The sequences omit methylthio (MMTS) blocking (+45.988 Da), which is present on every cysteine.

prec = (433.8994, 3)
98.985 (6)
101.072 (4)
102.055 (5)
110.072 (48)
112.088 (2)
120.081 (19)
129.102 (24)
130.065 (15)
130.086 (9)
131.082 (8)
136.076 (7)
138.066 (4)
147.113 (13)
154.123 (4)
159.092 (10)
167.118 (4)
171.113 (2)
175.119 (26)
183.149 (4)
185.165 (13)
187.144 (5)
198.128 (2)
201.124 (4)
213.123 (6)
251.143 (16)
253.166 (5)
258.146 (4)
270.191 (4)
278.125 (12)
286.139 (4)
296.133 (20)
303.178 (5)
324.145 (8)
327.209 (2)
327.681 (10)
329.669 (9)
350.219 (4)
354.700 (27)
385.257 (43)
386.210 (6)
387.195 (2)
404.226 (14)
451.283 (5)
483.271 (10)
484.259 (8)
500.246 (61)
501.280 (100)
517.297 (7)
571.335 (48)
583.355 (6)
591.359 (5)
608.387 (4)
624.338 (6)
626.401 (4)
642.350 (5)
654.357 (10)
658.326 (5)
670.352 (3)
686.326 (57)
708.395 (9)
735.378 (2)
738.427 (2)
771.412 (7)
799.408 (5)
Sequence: IRDDWIPTQR (near certain, 99%)
Modified residues: none
Molecular formula: C57H90N18O17
Monoisotopic mass: 1298.6731 Da
Bonds covered: 7 of 9
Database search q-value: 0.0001
Protein match: Ribosome quality control complex subunit 1 (RQC1, Q05468)
Residues: 275-284
Protein's organism: Saccharomyces cerevisiae
Neutral mass: 1298.676 Da
Assigned peaks: y1 (175.119) | y2 (303.178) | y3 (404.226) | y4 (501.280) | y4++ (251.143) | b2 (270.191) | b4 (500.246) | b5 (686.326) | b6 (799.408) | y3-H2O (386.210) | y3-NH3 (387.195) | y4-H2O (483.271) | b2-NH3 (253.166) | a6 (771.412) | immonium Q (101.072) | immonium R-NH3 (112.088) | immonium W (159.092)

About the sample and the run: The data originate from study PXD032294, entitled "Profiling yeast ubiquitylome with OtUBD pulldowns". The sample was taken from Saccharomyces cerevisiae. Conditions of this sample: material: whole cell lysate, affinity pulldown eluate; medium: YPD; time: mid-exponential phase. The digest was prepared with trypsin. Acquired on Q Exactive.